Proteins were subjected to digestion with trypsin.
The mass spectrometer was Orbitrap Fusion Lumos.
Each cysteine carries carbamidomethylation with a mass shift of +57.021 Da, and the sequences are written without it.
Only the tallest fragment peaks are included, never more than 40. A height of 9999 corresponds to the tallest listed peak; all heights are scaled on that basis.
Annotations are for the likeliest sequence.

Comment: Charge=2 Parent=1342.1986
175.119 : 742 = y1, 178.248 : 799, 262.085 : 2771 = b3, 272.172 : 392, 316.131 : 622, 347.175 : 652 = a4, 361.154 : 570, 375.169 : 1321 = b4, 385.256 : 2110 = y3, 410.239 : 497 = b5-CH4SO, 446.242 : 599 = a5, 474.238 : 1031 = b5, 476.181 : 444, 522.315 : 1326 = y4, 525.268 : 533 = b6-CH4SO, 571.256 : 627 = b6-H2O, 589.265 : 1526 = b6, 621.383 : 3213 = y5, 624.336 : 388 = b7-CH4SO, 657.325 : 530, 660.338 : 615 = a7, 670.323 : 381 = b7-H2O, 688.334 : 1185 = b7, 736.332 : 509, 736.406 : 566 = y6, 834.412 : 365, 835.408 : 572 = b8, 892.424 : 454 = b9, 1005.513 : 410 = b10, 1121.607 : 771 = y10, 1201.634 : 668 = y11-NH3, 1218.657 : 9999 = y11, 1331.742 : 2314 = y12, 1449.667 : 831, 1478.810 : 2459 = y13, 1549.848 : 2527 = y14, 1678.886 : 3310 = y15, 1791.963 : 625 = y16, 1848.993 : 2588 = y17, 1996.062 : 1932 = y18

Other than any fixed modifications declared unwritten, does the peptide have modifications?
Yes. The peptide carries the following: oxidation on M3.

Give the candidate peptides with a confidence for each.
{"GGM[Oxidation]IVDVFGIEAFLPGSQIDVHPIR": "99%"}

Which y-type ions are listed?
y1, y3, y4, y5, y6, y10, y11, y12, y13, y14, y15, y16, y17 and y18.

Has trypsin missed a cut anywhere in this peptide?
None present.

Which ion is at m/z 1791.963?
The identity of the m/z 1791.963 peak is y16: the last 16 residues (IEAFLPGSQIDVHPIR), charge 1+.

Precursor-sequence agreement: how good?
Theory gives m/z 1342.1993; the error is then -0.5 ppm.